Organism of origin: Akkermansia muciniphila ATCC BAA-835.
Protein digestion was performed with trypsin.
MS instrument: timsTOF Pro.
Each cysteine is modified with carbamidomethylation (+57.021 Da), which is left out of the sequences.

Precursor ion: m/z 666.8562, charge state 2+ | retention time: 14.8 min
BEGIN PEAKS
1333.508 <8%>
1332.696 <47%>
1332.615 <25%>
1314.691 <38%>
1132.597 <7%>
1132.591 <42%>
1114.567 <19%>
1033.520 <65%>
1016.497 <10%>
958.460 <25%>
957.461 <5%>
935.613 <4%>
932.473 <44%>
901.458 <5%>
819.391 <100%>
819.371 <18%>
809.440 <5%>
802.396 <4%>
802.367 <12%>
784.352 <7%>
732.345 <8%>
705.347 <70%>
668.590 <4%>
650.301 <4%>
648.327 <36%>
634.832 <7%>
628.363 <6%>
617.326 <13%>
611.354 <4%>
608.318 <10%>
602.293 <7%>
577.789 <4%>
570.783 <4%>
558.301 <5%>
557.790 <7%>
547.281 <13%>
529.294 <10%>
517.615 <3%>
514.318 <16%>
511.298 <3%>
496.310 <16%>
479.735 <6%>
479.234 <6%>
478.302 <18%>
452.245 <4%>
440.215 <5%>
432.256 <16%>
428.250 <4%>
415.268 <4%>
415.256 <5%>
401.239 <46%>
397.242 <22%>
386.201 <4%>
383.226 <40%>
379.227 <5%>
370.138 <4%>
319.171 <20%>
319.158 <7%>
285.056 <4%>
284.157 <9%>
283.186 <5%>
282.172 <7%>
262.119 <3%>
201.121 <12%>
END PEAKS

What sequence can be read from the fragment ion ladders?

The neutral mass calculated from the precursor m/z 666.8562 and charge 2+ is 1331.698 Da.

y-ion ladder, read starting at the C-terminus, from H2O plus a proton (19.018):
y? 319.171: +300.153 = an open gap
y? 432.256: +113.085 = L/I
y? 547.281: +115.025 = D
y? 648.327: +101.046 = T
y? 705.347: +57.020 = G
y? 819.391: +114.044 = N
y? 932.473: +113.082 = L/I
y? 1033.520: +101.047 = T
y? 1132.597: +99.077 = V
From the last y ion to the whole peptide (MH+): 200.11 = a gap that may be L/I + S, or T + V (this step gives no order)

Reading from the N-terminal end, the b series starts at a proton (1.007):
b2 201.121: +200.114 = a gap that may be L/I + S, or T + V (this step gives no order)
b4 401.239: +200.118 = a gap that may be L/I + S, or T + V (this step gives no order)
b5 514.318: +113.079 = L/I
b6 628.363: +114.045 = N
b? 901.458: +273.095 = a gap that may be C(+57.02) + L/I, or S + W (this step gives no order)

Putting the steps together: {200.114}VTLNGTDL{300.153}. This is not a full sequence. L stands for leucine or isoleucine, which have the same mass.

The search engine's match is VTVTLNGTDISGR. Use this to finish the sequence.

200.114: VT, 200.116 by calculation
300.153: SGR, 300.155 by calculation
Calculated mass 1331.704 Da; observed 1331.698 Da.

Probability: 0.99
Fragment matches:
  201.121 b2
  319.171 y3
  383.226 b4-H2O
  386.201 int TLNG
  401.239 b4
  415.256 int TVTL
  428.250 int VTLN
  432.256 y4
  496.310 b5-H2O
  514.318 b5
  547.281 y5
  557.790 y11-H2O²⁺
  608.318 y12-H2O²⁺
  617.326 y12²⁺
  628.363 b6
  648.327 y6
  705.347 y7
  802.367 y8-NH3
  819.391 y8
  901.458 b9
  932.473 y9
  1016.497 y10-NH3
  1033.520 y10
  1114.567 y11-H2O
  1132.597 y11
  1332.696 precursor